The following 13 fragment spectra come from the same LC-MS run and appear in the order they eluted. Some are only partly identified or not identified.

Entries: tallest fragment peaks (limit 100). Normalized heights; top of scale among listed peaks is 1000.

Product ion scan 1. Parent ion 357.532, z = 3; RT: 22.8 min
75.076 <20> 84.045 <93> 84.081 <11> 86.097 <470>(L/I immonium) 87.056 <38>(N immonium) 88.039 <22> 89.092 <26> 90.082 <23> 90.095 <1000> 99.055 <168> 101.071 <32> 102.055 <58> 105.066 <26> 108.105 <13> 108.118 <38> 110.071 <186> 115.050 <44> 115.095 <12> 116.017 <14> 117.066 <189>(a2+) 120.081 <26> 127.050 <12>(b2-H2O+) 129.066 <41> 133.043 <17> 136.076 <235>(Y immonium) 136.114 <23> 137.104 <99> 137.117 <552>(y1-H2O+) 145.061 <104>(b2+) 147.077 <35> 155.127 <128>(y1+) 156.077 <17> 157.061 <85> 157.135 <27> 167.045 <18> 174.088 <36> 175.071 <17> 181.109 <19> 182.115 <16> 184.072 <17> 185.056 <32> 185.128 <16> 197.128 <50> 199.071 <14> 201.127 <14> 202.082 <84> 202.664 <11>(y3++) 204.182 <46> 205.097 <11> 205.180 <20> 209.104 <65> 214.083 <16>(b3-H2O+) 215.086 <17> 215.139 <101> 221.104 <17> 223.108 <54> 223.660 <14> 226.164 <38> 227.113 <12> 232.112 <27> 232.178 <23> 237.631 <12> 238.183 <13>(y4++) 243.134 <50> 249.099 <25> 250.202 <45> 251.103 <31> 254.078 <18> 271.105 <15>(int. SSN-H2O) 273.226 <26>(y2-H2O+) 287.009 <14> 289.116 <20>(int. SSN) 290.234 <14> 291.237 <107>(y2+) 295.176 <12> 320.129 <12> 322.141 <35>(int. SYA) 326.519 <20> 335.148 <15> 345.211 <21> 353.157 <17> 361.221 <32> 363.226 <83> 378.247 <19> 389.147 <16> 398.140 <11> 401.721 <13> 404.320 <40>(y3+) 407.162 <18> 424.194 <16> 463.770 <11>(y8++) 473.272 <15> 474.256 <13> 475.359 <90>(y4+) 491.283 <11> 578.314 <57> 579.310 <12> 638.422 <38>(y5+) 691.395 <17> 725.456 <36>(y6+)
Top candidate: GSSNSYAIK[Label:13C(6)15N(2)]K[Label:13C(6)15N(2)]
Certainty: high, 90%
Alternative assignments: nothing close
PTMs: a heavy SILAC label on K9 and a heavy SILAC label on K10 | Formula: C33[13C]12H75N9[15N]4O16 | Organism: Homo sapiens

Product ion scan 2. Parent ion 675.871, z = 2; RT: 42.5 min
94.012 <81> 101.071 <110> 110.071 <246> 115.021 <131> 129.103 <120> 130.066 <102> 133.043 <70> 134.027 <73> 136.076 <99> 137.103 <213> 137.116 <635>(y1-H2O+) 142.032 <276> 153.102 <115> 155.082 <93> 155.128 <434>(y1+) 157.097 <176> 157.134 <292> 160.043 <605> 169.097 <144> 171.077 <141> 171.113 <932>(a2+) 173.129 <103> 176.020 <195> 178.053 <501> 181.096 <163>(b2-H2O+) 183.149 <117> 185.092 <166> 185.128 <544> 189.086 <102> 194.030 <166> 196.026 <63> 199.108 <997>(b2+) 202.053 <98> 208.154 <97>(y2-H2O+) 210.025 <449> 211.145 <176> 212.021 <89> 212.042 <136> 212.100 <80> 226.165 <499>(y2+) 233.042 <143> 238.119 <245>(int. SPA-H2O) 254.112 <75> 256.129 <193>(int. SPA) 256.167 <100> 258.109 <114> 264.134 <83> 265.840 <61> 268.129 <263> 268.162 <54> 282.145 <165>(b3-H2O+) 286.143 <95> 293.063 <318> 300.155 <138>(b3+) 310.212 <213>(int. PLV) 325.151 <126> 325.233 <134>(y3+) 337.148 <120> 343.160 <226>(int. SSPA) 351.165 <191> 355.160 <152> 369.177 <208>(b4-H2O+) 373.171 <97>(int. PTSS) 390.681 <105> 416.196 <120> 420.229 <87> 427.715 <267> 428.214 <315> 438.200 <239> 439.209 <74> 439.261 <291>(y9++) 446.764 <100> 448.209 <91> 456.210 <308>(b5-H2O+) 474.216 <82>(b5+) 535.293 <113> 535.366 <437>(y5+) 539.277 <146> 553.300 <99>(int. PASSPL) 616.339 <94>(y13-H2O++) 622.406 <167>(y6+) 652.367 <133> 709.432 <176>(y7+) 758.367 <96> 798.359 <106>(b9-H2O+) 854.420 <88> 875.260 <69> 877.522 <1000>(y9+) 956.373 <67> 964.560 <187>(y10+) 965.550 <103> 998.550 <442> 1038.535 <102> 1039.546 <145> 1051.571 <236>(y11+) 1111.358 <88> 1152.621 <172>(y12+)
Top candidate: TPTSSPASSPLVAK[Label:13C(6)15N(2)]
Certainty: very high, 99%
Alternative assignments: nothing close
PTMs: a heavy SILAC label on K14 | Formula: C52[13C]6H99N13[15N]2O21 | Organism: Homo sapiens

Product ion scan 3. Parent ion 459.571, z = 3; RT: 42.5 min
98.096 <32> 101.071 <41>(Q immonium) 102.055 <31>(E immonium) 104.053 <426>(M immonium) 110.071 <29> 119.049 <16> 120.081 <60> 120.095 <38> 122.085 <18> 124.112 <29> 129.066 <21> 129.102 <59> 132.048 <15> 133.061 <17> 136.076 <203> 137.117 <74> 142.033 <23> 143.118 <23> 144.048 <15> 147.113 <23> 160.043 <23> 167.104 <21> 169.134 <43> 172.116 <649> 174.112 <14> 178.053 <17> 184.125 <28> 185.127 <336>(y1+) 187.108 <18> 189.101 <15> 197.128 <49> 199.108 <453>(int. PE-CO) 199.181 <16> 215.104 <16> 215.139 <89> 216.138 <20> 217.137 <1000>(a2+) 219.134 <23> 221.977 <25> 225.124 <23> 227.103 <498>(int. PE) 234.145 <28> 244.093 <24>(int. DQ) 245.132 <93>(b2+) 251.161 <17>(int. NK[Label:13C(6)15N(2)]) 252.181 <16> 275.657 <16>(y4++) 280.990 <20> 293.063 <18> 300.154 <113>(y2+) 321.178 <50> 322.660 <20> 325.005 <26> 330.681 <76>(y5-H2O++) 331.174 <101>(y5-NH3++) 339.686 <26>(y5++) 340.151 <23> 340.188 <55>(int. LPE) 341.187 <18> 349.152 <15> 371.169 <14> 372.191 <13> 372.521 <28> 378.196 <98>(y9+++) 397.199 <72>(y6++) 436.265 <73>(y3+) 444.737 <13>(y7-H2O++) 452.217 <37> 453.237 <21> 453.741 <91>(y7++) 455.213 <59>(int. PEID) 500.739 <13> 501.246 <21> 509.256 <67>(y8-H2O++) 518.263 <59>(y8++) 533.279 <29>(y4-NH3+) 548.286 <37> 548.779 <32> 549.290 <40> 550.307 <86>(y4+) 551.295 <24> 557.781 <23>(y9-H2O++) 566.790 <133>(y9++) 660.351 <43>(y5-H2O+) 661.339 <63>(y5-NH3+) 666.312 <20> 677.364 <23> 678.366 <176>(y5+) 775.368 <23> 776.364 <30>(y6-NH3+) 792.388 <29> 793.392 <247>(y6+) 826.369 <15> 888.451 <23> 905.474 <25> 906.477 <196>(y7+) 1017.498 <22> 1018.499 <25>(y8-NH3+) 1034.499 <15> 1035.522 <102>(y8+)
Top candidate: MLPEIDQNK[Label:13C(6)15N(2)]DR[Label:13C(6)15N(4)]
Certainty: very high, 99%
Alternative assignments: nothing close
PTMs: a heavy SILAC label on K9 and a heavy SILAC label on R11 | Formula: C44[13C]12H95N11[15N]6O20S | Organism: Homo sapiens

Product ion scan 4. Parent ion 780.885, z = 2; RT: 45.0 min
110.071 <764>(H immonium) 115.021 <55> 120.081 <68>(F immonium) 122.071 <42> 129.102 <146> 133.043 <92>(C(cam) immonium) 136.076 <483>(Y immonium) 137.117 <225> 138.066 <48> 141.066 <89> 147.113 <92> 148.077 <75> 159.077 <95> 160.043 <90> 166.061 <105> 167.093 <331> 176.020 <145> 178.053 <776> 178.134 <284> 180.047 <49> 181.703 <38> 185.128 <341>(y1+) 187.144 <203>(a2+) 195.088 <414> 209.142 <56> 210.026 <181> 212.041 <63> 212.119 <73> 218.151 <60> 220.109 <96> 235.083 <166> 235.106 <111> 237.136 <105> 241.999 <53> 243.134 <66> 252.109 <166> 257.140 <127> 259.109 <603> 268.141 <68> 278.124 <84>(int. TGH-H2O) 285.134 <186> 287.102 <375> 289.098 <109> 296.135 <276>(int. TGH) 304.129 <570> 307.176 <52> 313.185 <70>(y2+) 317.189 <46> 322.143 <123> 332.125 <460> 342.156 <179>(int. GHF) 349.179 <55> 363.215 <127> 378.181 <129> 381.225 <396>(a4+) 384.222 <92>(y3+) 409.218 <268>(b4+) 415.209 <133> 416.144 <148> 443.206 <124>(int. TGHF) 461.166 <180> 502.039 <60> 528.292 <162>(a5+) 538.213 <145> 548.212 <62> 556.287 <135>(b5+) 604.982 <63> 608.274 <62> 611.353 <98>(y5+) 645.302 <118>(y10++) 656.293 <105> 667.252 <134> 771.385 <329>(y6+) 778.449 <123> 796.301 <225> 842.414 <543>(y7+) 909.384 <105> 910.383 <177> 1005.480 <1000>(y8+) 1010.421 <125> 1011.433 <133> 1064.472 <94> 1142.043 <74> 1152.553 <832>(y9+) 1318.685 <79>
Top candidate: ITGHFYAC[Carbamidomethyl]QVAQR[Label:13C(6)15N(4)]
Certainty: very high, 99%
Alternative assignments: nothing close
PTMs: carbamidomethylation on C8 and a heavy SILAC label on R13 | Formula: C62[13C]6H103N17[15N]4O19S | Organism: Homo sapiens

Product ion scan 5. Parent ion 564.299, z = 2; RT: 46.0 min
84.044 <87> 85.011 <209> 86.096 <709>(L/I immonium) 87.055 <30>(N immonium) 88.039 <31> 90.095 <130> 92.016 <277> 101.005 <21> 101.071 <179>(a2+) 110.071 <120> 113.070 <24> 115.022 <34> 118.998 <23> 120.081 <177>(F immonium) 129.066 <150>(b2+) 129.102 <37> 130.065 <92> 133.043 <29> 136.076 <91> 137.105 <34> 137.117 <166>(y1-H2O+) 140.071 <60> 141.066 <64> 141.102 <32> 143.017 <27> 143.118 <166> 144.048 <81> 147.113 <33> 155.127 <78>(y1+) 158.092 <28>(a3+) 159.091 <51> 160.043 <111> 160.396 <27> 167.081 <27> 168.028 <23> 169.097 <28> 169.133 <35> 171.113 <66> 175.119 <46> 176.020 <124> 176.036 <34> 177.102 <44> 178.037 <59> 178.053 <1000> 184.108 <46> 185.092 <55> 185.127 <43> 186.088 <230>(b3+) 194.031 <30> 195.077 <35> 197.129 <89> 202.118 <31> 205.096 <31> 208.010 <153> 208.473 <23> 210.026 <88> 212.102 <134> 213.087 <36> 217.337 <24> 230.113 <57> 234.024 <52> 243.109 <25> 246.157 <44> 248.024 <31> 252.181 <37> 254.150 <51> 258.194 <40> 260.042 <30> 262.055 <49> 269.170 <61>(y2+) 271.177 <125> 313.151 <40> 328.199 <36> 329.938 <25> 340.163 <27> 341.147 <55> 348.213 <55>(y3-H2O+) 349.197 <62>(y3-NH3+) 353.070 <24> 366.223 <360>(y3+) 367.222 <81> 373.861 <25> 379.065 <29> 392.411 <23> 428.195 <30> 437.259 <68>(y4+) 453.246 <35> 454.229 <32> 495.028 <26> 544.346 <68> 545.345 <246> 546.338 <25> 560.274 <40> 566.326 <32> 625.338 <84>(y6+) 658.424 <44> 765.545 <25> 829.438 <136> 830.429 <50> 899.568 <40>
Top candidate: GAGLGFSTAPNK[Label:13C(6)15N(2)]
Certainty: very high, 99%
Alternative assignments: nothing close
PTMs: a heavy SILAC label on K12 | Formula: C43[13C]6H78N12[15N]2O16 | Organism: Homo sapiens

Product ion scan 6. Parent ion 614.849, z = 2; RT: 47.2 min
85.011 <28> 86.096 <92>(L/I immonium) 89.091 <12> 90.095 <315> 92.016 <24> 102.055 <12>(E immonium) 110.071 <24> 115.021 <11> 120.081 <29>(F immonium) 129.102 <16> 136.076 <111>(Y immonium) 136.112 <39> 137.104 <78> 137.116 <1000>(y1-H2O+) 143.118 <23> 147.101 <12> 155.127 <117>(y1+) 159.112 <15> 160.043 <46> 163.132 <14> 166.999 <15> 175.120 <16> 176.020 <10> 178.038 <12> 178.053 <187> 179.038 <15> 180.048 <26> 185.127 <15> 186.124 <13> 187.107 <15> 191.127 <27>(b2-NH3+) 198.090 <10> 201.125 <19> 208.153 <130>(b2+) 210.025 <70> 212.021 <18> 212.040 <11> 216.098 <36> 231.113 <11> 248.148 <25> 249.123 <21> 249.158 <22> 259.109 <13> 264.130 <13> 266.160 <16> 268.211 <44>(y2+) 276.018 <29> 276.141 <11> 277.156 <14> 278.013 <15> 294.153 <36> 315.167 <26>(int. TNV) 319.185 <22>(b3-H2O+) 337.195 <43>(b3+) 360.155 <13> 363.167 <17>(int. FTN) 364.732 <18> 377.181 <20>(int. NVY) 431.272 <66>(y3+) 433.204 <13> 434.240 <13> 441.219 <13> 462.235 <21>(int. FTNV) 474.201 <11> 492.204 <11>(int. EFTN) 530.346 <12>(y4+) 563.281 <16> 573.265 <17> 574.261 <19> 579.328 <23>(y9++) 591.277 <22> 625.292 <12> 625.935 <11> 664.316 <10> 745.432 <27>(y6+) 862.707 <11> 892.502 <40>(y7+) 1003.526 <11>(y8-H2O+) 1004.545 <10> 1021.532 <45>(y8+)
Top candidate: AK[Label:13C(6)15N(2)]EFTNVYIK[Label:13C(6)15N(2)]
Certainty: very high, 99%
Alternative assignments: nothing close
PTMs: a heavy SILAC label on K2 and a heavy SILAC label on K10 | Formula: C45[13C]12H89N9[15N]4O16

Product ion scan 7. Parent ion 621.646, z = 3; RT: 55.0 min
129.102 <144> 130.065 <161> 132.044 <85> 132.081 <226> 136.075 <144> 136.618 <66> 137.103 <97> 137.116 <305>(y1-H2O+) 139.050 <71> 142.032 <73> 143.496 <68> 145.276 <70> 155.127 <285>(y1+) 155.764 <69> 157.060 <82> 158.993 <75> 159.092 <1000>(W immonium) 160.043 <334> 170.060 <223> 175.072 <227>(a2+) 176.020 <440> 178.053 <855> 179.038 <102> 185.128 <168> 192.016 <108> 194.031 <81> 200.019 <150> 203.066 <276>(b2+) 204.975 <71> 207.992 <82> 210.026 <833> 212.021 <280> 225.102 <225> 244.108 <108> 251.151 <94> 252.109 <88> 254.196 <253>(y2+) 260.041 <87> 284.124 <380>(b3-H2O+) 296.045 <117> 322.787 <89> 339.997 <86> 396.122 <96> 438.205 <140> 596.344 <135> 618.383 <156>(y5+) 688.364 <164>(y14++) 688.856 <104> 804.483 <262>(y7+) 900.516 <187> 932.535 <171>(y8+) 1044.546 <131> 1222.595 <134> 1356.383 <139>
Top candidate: DSVWGSGGGQQSVNHLVK[Label:13C(6)15N(2)]
Certainty: high, 90%
Alternative assignments: nothing close
PTMs: a heavy SILAC label on K18 | Formula: C73[13C]6H123N23[15N]2O27 | Organism: Homo sapiens

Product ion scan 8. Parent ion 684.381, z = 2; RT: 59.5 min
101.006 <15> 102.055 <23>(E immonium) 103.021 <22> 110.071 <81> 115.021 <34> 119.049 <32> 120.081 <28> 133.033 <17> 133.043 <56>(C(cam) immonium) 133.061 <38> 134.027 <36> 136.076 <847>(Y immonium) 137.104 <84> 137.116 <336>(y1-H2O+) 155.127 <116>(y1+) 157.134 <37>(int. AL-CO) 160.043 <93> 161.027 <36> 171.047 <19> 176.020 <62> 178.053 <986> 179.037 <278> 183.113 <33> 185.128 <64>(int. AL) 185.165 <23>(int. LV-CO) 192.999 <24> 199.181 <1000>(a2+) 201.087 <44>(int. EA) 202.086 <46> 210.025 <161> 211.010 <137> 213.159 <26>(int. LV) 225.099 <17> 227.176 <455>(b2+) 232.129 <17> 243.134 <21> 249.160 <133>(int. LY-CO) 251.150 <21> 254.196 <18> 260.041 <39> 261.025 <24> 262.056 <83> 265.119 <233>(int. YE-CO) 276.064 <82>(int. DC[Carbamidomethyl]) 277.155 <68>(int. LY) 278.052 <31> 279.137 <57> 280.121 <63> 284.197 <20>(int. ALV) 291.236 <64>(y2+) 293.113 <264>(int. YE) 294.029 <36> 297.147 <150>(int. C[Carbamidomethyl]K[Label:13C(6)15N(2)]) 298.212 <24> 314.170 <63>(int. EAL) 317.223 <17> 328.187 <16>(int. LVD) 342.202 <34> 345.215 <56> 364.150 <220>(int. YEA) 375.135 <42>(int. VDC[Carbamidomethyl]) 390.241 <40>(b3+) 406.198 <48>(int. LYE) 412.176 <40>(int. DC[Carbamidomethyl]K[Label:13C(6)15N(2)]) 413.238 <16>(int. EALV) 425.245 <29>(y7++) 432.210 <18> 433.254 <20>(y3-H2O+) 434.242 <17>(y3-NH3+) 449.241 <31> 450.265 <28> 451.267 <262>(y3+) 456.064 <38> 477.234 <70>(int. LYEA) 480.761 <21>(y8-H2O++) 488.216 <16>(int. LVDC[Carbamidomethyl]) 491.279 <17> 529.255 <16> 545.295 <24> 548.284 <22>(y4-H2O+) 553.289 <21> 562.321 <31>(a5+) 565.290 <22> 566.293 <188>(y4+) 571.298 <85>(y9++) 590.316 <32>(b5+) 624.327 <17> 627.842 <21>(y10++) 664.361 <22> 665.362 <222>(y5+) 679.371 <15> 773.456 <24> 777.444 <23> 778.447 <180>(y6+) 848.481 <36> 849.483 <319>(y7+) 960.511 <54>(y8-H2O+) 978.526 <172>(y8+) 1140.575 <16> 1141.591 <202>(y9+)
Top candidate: LLYEALVDC[Carbamidomethyl]K[Label:13C(6)15N(2)]K[Label:13C(6)15N(2)]
Certainty: very high, 99%
Alternative assignments: nothing close
PTMs: carbamidomethylation on C9, a heavy SILAC label on K10 and a heavy SILAC label on K11 | Formula: C49[13C]12H102N10[15N]4O18S | Organism: Homo sapiens

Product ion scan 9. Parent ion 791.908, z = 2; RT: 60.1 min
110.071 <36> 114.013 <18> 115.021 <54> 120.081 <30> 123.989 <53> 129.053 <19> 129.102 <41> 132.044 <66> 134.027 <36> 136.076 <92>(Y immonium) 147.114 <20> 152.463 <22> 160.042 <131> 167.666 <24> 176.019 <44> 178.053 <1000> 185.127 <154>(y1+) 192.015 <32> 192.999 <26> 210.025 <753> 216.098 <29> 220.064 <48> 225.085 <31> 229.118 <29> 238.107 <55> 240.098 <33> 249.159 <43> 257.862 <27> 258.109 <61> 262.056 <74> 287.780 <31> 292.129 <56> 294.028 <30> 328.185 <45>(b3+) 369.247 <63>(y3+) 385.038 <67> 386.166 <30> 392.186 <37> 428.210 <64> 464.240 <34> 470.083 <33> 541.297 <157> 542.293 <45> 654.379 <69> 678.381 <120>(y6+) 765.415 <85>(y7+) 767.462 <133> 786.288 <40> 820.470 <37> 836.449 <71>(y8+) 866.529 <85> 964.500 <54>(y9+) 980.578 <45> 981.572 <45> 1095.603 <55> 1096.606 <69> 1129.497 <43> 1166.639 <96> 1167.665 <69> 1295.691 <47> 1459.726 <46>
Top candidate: VDLYQQASPPDALR[Label:13C(6)15N(4)]
Certainty: high, 90%
Alternative assignments: nothing close
PTMs: a heavy SILAC label on R14 | Formula: C63[13C]6H109N15[15N]4O23 | Organism: Homo sapiens

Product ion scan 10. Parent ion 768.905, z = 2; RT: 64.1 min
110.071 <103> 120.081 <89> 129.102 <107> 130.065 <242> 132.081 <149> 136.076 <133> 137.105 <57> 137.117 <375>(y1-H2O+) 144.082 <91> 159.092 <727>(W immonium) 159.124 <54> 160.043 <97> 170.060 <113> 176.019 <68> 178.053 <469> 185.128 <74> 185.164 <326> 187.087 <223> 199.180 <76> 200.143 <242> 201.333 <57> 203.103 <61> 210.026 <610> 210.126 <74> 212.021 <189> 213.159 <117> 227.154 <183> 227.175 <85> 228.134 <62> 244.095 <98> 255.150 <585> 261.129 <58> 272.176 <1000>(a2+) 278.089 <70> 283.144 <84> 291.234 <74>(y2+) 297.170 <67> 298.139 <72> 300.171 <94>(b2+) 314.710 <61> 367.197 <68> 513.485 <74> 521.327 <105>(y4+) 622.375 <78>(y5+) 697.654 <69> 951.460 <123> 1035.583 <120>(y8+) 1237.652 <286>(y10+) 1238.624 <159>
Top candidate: WISDWNLTTEK[Label:13C(6)15N(2)]K[Label:13C(6)15N(2)]
Certainty: moderate, 80%
Alternative assignments: nothing close

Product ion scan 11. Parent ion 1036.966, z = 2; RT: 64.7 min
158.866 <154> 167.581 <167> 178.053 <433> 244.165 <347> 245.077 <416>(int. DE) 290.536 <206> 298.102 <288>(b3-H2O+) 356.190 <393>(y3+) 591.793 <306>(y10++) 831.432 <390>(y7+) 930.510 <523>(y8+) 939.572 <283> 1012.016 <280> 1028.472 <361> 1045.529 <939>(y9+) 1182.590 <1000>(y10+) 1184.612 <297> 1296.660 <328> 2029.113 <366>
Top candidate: EADEMDSIHDVTFQVGNR[Label:13C(6)15N(4)]
Certainty: high, 90%
Alternative assignments: nothing close
PTMs: a heavy SILAC label on R18 | Formula: C79[13C]6H131N21[15N]4O33S | Organism: Homo sapiens

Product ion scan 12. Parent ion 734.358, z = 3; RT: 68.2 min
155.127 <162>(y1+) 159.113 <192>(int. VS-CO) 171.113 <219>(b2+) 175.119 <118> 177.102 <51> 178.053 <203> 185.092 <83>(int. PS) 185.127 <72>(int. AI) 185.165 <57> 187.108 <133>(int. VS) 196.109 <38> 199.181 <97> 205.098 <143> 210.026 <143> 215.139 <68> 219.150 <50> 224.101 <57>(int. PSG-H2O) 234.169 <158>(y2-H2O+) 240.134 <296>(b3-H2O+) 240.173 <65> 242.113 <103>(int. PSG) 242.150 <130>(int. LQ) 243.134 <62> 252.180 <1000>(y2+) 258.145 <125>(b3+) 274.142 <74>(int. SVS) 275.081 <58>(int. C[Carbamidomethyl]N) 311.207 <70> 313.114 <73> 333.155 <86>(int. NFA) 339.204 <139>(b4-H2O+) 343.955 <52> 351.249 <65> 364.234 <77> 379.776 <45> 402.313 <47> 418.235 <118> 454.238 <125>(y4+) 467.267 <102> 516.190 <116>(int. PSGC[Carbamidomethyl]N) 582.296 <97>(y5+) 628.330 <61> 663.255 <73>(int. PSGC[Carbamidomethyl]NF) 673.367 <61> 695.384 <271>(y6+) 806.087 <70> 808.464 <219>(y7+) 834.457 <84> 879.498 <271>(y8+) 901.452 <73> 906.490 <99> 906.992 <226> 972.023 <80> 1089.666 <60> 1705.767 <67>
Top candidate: AVSVSTDPSGC[Carbamidomethyl]NFAILQSDPK[Label:13C(6)15N(2)]
Certainty: high, 90%
Alternative assignments: nothing close
PTMs: carbamidomethylation on C11 and a heavy SILAC label on K21 | Formula: C87[13C]6H149N23[15N]2O34S | Organism: Homo sapiens

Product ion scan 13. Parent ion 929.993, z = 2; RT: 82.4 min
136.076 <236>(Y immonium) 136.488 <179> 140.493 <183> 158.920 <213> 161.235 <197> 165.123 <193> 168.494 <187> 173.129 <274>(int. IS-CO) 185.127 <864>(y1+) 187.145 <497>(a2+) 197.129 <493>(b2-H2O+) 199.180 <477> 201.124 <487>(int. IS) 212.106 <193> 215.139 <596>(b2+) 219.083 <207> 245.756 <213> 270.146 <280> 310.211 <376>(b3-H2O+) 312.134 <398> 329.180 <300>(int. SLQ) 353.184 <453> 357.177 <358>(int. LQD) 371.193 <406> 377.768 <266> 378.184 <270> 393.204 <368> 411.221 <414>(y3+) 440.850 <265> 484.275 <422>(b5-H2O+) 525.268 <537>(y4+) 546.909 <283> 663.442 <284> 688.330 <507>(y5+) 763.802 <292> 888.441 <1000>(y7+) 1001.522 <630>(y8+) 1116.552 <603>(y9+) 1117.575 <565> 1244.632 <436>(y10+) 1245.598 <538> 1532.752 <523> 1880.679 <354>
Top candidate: ITISSLQDLSIYNPER[Label:13C(6)15N(4)]
Certainty: very high, 99%
Alternative assignments: nothing close
PTMs: a heavy SILAC label on R16 | Formula: C75[13C]6H133N17[15N]4O28 | Organism: Homo sapiens

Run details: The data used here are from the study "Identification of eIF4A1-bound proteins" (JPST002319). Source species: Homo sapiens. Experimental condition: strain: HEK293; material: cells; extract: streptavidin pulldown; silac mix: light naive cells vs heavy SBP-tagged eIF4A1-expressing cells. Protein digestion was performed with trypsin. Instrument = Q Exactive.